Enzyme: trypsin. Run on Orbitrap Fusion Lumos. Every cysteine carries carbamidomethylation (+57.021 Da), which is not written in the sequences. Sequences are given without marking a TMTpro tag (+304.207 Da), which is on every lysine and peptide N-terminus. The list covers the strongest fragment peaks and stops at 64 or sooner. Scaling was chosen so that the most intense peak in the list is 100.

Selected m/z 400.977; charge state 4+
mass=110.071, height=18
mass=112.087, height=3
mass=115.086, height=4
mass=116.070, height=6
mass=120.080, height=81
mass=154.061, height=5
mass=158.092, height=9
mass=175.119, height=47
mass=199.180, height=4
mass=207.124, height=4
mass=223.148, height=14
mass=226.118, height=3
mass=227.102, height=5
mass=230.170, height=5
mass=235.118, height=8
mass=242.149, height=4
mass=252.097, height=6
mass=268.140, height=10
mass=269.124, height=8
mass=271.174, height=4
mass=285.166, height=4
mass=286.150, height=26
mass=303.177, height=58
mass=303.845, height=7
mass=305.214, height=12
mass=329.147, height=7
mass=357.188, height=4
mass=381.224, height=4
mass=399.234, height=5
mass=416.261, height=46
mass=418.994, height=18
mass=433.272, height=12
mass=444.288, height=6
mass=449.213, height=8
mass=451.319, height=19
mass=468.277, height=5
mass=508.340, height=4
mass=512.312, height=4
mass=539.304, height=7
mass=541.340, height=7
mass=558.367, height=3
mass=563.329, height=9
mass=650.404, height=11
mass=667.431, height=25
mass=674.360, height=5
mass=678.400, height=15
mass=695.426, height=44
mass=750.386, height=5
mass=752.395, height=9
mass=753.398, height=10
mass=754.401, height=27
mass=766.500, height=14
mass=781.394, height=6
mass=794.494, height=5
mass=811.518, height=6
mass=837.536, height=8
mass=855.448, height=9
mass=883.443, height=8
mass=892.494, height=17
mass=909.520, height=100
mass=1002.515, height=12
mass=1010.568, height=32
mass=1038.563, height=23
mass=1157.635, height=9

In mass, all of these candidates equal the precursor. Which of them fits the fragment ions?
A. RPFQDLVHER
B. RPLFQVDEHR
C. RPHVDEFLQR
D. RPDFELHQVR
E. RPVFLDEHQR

Best fit: C
Count of matched b and y ions: 2 for A, 2 for B, 10 for C, 3 for D and 3 for E.

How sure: 0.99
Explained peaks:
110.071 imm. H
112.087 imm. R-NH3
120.080 imm. F
158.092 y1-NH3+
175.119 y1+
207.124 int(PH-CO)
235.118 int(PH)
242.149 int(LQ)
271.174 b2-NH3++
285.166 y2-H2O+
286.150 y2-NH3+
303.177 y2+
303.845 b5+++
305.214 whole tag
399.234 y3-NH3+
416.261 y3+
449.213 int(PHVD)
541.340 b2-NH3+
558.367 b2+
563.329 y4+
667.431 a3+
674.360 y5-H2O+
678.400 b3-NH3+
695.426 b3+
766.500 a4+
794.494 b4+
892.494 b5-NH3+
909.520 b5+
1010.568 a6+
1038.563 b6+